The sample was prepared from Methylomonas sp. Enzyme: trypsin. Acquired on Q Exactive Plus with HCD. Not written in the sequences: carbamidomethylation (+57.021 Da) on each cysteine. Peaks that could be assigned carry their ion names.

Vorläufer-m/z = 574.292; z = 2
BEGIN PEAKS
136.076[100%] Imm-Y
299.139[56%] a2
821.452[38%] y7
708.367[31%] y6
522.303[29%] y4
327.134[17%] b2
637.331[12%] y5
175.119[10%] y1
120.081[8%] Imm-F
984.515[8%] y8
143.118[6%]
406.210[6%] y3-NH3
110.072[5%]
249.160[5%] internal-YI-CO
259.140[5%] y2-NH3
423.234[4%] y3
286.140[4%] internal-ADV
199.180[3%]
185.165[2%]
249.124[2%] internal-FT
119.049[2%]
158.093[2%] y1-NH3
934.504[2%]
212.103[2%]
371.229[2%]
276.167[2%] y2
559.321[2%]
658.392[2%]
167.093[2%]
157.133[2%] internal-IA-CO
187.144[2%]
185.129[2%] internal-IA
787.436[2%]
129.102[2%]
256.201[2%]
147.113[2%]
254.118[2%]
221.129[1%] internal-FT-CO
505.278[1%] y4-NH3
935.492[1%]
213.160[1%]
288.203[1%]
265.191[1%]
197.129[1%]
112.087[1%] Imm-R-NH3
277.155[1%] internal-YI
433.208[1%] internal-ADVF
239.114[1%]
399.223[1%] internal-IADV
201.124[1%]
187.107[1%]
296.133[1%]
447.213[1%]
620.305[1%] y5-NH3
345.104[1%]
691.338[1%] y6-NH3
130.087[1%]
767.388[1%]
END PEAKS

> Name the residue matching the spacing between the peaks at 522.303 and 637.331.
Subtraction gives 115.028, which matches the residue mass of aspartate (D) (115.027).

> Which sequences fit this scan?
YYIADVFTR
Confidence: near certain, 99%
Likely also present: VLFEVGEVVR, 2+, precursor 573.83. Ions: b2 213.160, y5 559.321, y6 658.392, y7 787.436, y8 934.504